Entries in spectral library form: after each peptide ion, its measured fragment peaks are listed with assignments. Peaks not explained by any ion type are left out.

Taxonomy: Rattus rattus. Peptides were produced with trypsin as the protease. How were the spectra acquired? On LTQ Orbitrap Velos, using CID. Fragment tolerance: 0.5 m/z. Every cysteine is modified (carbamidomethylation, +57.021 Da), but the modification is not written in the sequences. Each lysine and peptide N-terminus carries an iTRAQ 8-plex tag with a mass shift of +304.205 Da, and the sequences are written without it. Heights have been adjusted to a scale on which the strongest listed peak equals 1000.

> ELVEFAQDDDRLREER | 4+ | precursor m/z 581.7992
175.09;584 <y1>, 286.27;83 <y2-H2O>, 304.32;284 <y2>, 406.40;48 <a1>, 430.01;100 <y6²⁺>, 433.46;107 <y3>,
434.33;804 <b1>, 435.34;100 <b1 iso1>, 519.41;88 <a2>, 547.33;1000 <b2>, 548.38;187 <b2 iso1>, 618.56;96 <a3>,
646.42;146 <b3>, 775.58;313 <b4 or y12²⁺>
Conf.: 0.99

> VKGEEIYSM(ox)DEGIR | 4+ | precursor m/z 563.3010
175.13;42 <y1>, 345.36;126 <y3>, 404.41;99 <b1>, 412.25;96 <y7²⁺>, 418.87;120 <b2²⁺>, 447.37;34 <b3²⁺>,
474.33;104 <y4>, 475.34;23 <y4 iso1>, 484.90;93 <y8-H2O²⁺>, 493.95;195 <y8²⁺>, 511.96;101 <b4²⁺>, 576.34;493 <b5²⁺>,
589.34;268 <y5>, 590.33;75 <y5 iso1>, 633.06;1000 <b6²⁺>, 714.61;456 <b7²⁺>, 736.43;128 <y6>, 737.42;42 <y6 iso1>,
758.10;63 <b8²⁺>, 805.46;34 <y7-H2O>, 823.46;274 <y7>, 824.46;112 <y7 iso1>, 831.68;41 <b9²⁺>, 968.49;44 <y8-H2O>,
969.58;21 <y8-H2O iso1>, 982.27;73 <b12²⁺>, 986.51;93 <y8>, 987.48;46 <y8 iso1>
Conf.: 0.99

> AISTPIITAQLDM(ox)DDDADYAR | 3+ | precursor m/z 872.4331
246.13;206 <y2>, 376.34;419 <b1>, 409.31;558 <y3>, 489.36;526 <b2>, 524.26;406 <y4>, 576.35;264 <b3>,
595.36;292 <y5>, 677.49;531 <b4>, 678.44;158 <b4 iso1>, 707.67;332 <b11²⁺>, 710.40;323 <y6>, 711.45;161 <y6 iso1>,
825.46;267 <y7>, 826.46;170 <y7 iso1>, 887.66;924 <b6>, 888.64;360 <b6 iso1>, 940.49;602 <y8>, 941.48;280 <y8 iso1>,
1000.73;1000 <b7>, 1001.72;655 <b7 iso1>, 1083.79;338 <b8-H2O>, 1087.47;326 <y9>, 1088.50;238 <y9 iso1>, 1101.73;247 <b8>,
1102.72;179 <b8 iso1>, 1104.27;190 <b18²⁺>, 1172.79;367 <b9>, 1173.74;224 <b9 iso1>, 1185.56;178 <b19²⁺ or y10-NH3>, 1202.48;796 <y10>,
1203.48;549 <y10 iso1>, 1300.85;267 <b10>, 1301.82;161 <b10 iso1>, 1315.60;341 <y11>, 1316.64;251 <y11 iso1>
Conf.: 0.99

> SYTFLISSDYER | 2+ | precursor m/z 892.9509
392.29;164 <b1>, 467.22;1000 <y3>, 468.29;229 <y3 iso1>, 537.29;178 <b2-H2O>, 555.29;156 <b2>, 582.25;99 <y4>,
656.40;160 <b3>, 669.30;182 <y5>, 738.38;89 <y6-H2O>, 739.42;96 <y6-NH3>, 756.37;938 <y6>, 757.38;320 <y6 iso1>,
775.43;121 <a4>, 785.50;270 <b4-H2O>, 803.51;380 <b4>, 804.56;166 <b4 iso1>, 852.42;93 <y7-NH3>, 869.45;543 <y7>,
870.47;145 <y7 iso1>, 916.57;765 <b5>, 917.59;252 <b5 iso1>, 982.54;483 <y8>, 983.53;214 <y8 iso1>, 1029.67;626 <b6>,
1030.65;301 <b6 iso1>, 1116.71;127 <b7>, 1129.55;532 <y9>, 1130.55;236 <y9 iso1>, 1230.58;536 <y10>, 1231.55;389 <y10 iso1>,
1301.74;87 <b9-NH3>, 1318.64;535 <b9>, 1319.62;261 <b9 iso1>, 1393.61;609 <y11>, 1394.60;361 <y11 iso1>, 1610.68;157 <b11>,
1611.72;96 <b11 iso1>
Conf.: 0.99